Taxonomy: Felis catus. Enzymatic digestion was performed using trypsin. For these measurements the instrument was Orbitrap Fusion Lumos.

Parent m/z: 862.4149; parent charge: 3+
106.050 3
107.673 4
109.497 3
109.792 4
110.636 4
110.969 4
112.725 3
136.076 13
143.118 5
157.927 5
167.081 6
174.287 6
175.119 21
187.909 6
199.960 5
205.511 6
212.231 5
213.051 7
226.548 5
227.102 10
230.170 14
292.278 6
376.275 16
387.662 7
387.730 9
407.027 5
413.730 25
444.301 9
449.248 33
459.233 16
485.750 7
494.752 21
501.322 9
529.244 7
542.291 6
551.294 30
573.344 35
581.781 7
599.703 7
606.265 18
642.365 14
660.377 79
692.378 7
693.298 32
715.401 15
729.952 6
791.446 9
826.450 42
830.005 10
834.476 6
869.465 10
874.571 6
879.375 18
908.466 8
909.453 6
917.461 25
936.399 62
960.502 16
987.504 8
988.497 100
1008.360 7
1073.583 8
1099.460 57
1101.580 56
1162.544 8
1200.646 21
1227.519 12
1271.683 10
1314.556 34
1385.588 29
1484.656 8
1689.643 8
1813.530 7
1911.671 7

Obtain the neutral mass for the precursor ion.
That works out to 2584.223 Da: (m/z − 1.00728) × 3.

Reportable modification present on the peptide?
Yes. To report: a TMT 6/10/11-plex tag on the N-terminus and carbamidomethylation on C6.

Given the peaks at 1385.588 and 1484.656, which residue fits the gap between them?
A gap of 99.068 fits valine (V), residue mass 99.068.

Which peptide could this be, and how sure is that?
(tmt)-LTESPC(cam)ALVASQYGWSGNMER
ID confidence: high, 99%

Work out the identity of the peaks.
136.08 Y immonium; 175.12 y1; 230.17 intact tag; 444.30 b2; 573.34 b3; 606.27 y5; 642.37 b4-H2O; 660.38 b4; 693.30 y6; 879.38 y7; 917.46 b6; 936.40 y8; 960.50 a7; 988.50 b7; 1073.58 a8; 1099.46 y9; 1101.58 b8; 1200.65 b9; 1227.52 y10; 1271.68 b10; 1314.56 y11; 1385.59 y12; 1484.66 y13